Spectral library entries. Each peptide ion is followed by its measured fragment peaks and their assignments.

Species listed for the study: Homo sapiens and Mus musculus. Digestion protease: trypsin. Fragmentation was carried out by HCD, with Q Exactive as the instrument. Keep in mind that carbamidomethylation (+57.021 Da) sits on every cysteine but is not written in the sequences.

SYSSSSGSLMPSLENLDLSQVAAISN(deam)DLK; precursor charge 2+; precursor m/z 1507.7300
260.197=15.9% "y2"
369.225=14.0%
375.226=5.5% "y3"
490.252=19.2% "y4"
559.282=17.1% "y5-18"
577.280=38.4% "y5"
606.269=3.8%
690.367=17.3% "y6"
707.263=7.0%
725.279=11.2% "b8-18"
761.403=25.4% "y7"
769.366=4.3%
802.338=6.7%
820.345=12.8%
821.462=4.4%
832.445=29.5% "y8"
838.363=13.3% "b9-18"
856.365=5.1% "b9"
897.481=40.9%
931.509=5.2% "y9"
934.550=4.9%
951.378=5.3%
969.396=4.6% "b10-18"
1059.572=5.6% "y10"
1146.603=14.9% "y11"
1178.662=29.9%
1179.648=17.9%
1259.681=16.3% "y12"
1339.687=4.8%
1374.720=14.8% "y13"
1474.801=14.8%
1475.814=18.1%
1487.814=4.5% "y14"
1601.835=11.6% "y15"
1730.877=13.7% "y16"
1947.990=11.1%
2010.036=5.9% "y19-18"
2028.062=100.0% "y19"
2061.089=6.1%
2062.041=5.4%
2159.092=13.0% "y20"
2160.097=26.0% "y20 iso1"
2175.115=4.7%
2272.152=5.1% "y21"
2503.265=6.8% "y24"
Posterior probability: 99%